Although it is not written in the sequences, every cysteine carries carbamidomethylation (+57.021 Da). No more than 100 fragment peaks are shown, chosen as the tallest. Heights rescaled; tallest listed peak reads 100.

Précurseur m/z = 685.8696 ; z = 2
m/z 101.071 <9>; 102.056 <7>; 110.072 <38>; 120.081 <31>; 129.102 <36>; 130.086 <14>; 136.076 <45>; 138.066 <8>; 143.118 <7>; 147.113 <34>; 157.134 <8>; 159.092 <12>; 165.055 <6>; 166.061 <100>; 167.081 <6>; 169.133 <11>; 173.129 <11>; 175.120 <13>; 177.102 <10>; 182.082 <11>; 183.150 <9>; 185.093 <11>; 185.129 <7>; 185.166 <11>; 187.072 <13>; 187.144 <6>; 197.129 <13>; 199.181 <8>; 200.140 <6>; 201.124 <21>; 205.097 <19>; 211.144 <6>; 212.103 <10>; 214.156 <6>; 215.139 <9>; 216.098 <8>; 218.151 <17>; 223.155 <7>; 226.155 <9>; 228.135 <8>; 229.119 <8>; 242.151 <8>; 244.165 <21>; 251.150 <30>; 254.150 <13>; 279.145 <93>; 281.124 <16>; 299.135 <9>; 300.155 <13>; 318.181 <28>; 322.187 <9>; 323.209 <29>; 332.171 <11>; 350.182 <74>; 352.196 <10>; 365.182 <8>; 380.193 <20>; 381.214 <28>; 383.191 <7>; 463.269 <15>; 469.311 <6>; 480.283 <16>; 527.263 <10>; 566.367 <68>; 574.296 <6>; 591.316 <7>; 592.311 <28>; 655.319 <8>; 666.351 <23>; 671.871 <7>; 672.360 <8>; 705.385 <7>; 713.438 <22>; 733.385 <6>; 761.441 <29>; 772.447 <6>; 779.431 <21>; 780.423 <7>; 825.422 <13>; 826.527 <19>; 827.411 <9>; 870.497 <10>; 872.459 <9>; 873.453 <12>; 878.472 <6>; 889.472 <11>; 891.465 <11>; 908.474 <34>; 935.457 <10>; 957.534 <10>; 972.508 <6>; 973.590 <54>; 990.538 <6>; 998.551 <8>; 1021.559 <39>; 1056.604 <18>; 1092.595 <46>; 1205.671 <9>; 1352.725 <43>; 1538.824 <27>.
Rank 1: [Formyl]-HLALEIGEVYAK [probable]
Modified residues: formylation on the N-terminus; Elemental formula: C63H99N15O19; Monoisotopic mass: 1369.7242 Da; Precursor error: +0.4 ppm; Organism: Sordaria macrospora
Fragment ions: 166.061: b1; 279.145: b2; 350.182: b3; 1092.595: y10; 136.076: imm Y; 1021.559: y9; 110.072: imm H; 129.102: y1-H2O; 908.474: y8; 147.113: y1; 251.150: a2; 381.214: y3; 592.311: b5; 666.351: y6; 779.431: y7; 201.124: y2-NH3; 218.151: y2; 480.283: y4; 463.269: b4; 130.086: y1-NH3; 187.072: int(GE); 300.155: int(EIG); 873.453: b8-H2O; 891.465: b8; 332.171: b3-H2O; 1205.671: y11; 322.187: a3; 229.119: int(EV); 157.134: int(LA-CO); 138.066: a1; 102.056: imm E; 591.316: y5-H2O; 185.129: int(LA); 972.508: b9-H2O; 574.296: b5-H2O; 200.140: y2-H2O

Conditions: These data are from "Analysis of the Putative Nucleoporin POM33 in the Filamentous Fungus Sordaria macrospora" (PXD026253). The biological material was derived from Sordaria macrospora. Experimental condition: material: mycelium; medium: biomalt maize medium (BMM), liquid; time: 3 days growth; extract: anti-TagRFP-T pulldown, in-gel tryptic digest. Proteins were digested with trypsin. Acquired on Q Exactive HF. Charge deconvolution was applied to those fragments whose charge was readable.